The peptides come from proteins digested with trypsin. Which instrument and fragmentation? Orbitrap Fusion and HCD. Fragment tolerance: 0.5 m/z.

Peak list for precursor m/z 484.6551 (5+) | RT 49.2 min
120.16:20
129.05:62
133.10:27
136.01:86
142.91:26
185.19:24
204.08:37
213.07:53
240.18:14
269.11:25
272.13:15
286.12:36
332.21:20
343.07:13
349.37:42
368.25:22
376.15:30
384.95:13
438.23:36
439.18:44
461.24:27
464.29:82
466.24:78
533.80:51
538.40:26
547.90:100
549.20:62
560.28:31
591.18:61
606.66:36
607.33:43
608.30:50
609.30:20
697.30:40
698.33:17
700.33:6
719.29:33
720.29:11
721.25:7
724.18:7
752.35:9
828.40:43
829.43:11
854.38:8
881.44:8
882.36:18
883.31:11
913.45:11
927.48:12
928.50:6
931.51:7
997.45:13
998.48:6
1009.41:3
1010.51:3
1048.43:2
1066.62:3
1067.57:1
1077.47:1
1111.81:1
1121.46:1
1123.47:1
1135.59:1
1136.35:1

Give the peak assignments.
y2 +GK: 204.08
y3 +K: 332.21
y4 +E: 461.24
y5 +V: 560.28
y6 +H: 697.30
y6++: 349.37
y7 +M: 828.40
y8 +V: 927.48
y8++: 464.29
y10++ +GL: 549.20
y11++ +D: 606.66
b2 +RD: 272.13
b3 +A: 343.07
b5 +TF: 591.18
b6 +K: 719.29
b8 +PD: 931.51
b8++: 466.24
b9++ +Y: 547.90
b8-H2O: 913.45
a1 or y1-H2O: 129.05
imm(F): 120.16
imm(Y): 136.01
y6 isotope: 698.33
b6 isotope: 720.29
y7 isotope: 829.43
y8 isotope: 928.50

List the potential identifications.
RDATFKPDYLDGLVMHVEKGK
ID confidence: 99%

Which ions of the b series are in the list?
b2, b3, b5, b6, b8 and b9.

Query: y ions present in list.
y2, y3, y4, y5, y6, y7, y8, y10 and y11.

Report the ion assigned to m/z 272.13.
m/z 272.13 is identified as b2, representing the first 2 residues (RD), charge 1+.